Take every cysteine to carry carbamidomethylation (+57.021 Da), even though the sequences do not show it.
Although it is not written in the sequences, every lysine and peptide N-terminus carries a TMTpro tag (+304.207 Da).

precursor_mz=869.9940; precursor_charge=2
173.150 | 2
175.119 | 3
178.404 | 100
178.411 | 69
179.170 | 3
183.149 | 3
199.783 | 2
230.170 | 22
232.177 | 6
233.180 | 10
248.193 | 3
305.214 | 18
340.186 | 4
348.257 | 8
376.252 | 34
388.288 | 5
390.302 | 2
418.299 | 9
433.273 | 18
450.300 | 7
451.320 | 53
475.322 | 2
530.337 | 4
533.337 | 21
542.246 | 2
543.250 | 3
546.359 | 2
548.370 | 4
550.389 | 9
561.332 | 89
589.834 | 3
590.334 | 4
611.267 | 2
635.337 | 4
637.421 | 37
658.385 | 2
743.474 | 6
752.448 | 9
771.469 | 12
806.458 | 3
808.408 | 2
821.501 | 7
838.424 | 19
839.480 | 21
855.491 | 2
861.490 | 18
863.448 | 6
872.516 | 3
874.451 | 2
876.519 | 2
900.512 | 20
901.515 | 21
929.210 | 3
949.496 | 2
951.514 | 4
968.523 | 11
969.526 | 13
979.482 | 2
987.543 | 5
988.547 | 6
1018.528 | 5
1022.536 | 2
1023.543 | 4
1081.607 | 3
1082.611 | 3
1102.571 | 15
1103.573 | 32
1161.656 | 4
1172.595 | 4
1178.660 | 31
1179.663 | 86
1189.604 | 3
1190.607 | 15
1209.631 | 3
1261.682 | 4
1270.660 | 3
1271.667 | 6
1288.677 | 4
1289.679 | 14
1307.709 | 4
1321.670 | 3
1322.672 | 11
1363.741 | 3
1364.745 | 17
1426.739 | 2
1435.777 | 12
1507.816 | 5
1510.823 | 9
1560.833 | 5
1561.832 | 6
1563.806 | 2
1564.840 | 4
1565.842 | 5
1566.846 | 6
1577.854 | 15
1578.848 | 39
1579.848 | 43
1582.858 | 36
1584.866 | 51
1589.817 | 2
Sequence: AGQPLESDSVK [near certain]
Modifications: only the fixed ones
Elemental formula: C63[13C]14H129N15[15N]4O25
Residues whose order the peaks leave open: none
Peaks accounted for:
y1 451.320
y2 550.389
y3 637.421
y4 752.448
y5 839.480
y6 968.523
y7 1081.607
y8 1178.660
y8^2 589.834
y10 1363.741
b1 376.252
b2 433.273
b3 561.332
b4 658.385
b5 771.469
b6 900.512
b7 987.543
b8 1102.571
b9 1189.604
b10 1288.677
b7-H2O 969.526
b10-H2O 1270.660
a1 348.257
a3 533.337
a5 743.474
a6 872.516
p-NH3^2 861.490
PLE internal 340.186
PLESD internal 542.246
whole tag 305.214
y8^2 13C 590.334
b6 13C 901.515
b7 13C 988.547
y7 13C 1082.611

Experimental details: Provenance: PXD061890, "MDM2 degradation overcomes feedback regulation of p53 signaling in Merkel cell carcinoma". The sample was sourced from Homo sapiens. Enzymatic digestion was performed using trypsin. Mass spectrometer: Orbitrap Fusion Lumos. Fragmentation method: HCD.